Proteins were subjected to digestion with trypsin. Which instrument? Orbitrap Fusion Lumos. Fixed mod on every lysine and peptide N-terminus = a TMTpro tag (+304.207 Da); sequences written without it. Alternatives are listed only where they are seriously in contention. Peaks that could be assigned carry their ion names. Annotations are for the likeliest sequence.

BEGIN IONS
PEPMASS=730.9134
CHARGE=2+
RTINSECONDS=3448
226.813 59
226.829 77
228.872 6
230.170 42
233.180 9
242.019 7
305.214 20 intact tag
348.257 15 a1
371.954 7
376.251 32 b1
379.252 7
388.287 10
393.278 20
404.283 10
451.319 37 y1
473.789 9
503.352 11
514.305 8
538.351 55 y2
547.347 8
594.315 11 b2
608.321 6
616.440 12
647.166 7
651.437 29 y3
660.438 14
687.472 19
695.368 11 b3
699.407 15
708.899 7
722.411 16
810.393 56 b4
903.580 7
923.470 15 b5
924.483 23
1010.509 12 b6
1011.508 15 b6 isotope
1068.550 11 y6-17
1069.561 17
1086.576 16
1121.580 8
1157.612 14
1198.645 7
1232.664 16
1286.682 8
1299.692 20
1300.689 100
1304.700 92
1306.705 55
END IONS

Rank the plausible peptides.
AW(+31.99)TDISK (good, 90%)